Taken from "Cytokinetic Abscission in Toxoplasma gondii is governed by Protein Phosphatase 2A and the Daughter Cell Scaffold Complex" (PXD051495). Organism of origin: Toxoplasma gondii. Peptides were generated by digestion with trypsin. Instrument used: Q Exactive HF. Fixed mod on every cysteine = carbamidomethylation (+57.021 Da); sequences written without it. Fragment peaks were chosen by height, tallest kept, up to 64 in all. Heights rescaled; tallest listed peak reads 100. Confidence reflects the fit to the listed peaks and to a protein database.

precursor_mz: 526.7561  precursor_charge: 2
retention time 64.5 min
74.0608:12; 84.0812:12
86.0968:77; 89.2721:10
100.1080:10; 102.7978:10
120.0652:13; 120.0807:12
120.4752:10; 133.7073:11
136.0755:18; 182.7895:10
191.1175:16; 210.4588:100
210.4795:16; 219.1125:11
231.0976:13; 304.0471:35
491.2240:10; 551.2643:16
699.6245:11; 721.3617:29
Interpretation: TETVKDM[+15.9949]GR
ID confidence: 90%
Modified residues: oxidation on M7
Theoretical neutral mass: 1051.4968 Da
Mass error: +0.8 ppm
Bond coverage: 2 of 8
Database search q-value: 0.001
Protein: Dynein gamma chain, flagellar outer arm, putative (TGME49_306338, S8GG70)
Residues: 1828-1836
Species: Toxoplasma gondii
Measured neutral mass: 1051.498 Da
Peak labels: a1+ 74.0608, imm K-NH3 84.0812, b2+ 231.0976, y6+ 721.3617